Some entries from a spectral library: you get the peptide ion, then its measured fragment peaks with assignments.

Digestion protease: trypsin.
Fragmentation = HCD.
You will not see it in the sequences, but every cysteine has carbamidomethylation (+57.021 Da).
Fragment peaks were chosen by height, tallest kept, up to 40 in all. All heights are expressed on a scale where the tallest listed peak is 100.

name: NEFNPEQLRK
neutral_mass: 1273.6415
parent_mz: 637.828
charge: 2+
productMz: [136.076,147.113,171.076,175.118,199.072,216.098,226.083,226.115,244.093,259.108,262.118,302.144,346.259,373.150,385.727,391.161,442.752,544.360,642.360,692.327,753.426,770.451,850.453,867.470,884.494,1031.566,1147.568,1156.339,1170.606]
rel: [14,20,8,9,11,39,15,5,47,6,8,9,4,8,22,20,6,5,12,5,8,100,5,10,38,38,9,5,6]
assignment: [null,"y1",null,null,null,"a2","b2-H2O",null,"b2",null,"internal FN",null,null,"b3-H2O","y6++","b3","y7++","y4",null,null,"y6-NH3","y6",null,"y7-NH3","y7","y8",null,null,null]
ID confidence: 99%